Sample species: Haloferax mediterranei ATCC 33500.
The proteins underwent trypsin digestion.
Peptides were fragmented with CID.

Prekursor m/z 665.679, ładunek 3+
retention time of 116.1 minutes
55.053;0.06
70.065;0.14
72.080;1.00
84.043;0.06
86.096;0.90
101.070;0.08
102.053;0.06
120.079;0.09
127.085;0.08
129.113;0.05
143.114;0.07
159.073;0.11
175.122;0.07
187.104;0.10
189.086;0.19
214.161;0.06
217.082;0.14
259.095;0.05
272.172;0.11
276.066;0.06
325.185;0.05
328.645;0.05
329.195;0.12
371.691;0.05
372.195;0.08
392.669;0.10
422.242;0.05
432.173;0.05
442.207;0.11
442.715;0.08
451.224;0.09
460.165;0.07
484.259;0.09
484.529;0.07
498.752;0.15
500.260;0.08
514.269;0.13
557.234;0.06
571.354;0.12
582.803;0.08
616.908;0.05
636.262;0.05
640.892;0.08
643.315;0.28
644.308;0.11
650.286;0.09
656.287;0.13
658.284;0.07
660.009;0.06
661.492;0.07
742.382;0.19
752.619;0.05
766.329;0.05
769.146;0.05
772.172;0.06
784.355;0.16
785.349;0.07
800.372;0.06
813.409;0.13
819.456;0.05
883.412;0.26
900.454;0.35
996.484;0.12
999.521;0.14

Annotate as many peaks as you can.
175.122 -> y1 +R; 272.172 -> y2 +P; 329.195 -> y3 +G; 514.269 -> y5 +NA; 643.315 -> y6 +E; 742.382 -> y7 +V; 371.691 -> y7++; 813.409 -> y8 +A; 900.454 -> y9 +S; 999.521 -> y10 +V; 500.260 -> y10++; 217.082 -> b2 +SE; 460.165 -> b4 +EN; 656.287 -> b6 +PV; 784.355 -> b7 +Q; 883.412 -> b8 +V; 996.484 -> b9 +L; 766.329 -> b7-H2O; 189.086 -> a2; 432.173 -> a4; 660.009 -> prec-NH3+++; 325.185 -> internal PVQ; 70.065 -> imm P; 72.080 -> imm V; 86.096 -> imm L/I; 101.070 -> imm Q; 102.053 -> imm E; 129.113 -> imm R

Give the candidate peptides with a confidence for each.
1. SEENPVQVLVSAVENAGPR (confidence 99%)

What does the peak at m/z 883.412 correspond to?
The m/z 883.412 peak is b8, meaning the first 8 residues (SEENPVQV), charge 1+.

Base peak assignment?
The signal at m/z 72.080 corresponds to imm V, namely the immonium ion of valine.

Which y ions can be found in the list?
y1, y2, y3, y5, y6, y7, y8, y9 and y10.